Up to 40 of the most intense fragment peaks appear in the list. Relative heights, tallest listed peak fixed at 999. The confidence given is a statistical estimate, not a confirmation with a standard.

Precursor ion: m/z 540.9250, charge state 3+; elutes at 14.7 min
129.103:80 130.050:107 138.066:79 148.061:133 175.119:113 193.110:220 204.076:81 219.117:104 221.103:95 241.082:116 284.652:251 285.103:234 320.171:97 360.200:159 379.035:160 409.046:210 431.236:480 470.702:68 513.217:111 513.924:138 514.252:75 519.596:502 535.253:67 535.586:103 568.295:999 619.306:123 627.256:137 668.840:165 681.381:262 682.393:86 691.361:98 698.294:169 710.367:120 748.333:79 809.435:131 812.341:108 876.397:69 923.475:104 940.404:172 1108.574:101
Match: HM(ox)VENANQIHAANR
Reliability: 0.99
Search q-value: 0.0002 | Species: Aspergillus oryzae
Assigned peaks: y1 = 175.119; b2-CH4SO = 221.103; y5^2+ = 284.652; b2 = 285.103; b3-CH4SO = 320.171; y3 = 360.200; y4 = 431.236; b8^2+ = 470.702; b4 = 513.217; prec-CH4SO^3+ = 519.596; prec-NH3^3+ = 535.253; prec-NH3^3+ isotope = 535.586; y5 = 568.295; y11^2+ = 619.306; b5 = 627.256; y12^2+ = 668.840; y6 = 681.381; b6 = 698.294; y7 = 809.435; b7 = 812.341; b8-CH4SO = 876.397; y8 = 923.475; b8 = 940.404; y10 = 1108.574

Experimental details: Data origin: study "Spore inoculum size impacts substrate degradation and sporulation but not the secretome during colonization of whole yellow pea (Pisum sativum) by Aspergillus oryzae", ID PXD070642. The study's record names Lathyrus oleraceus and Aspergillus oryzae RIB40. Experimental condition: material: aqueous extract of colonized pea; time: 7 days; medium: whole yellow pea (solid-state fermentation). The proteins had been digested by trypsin. Acquired on Orbitrap Exploris 480.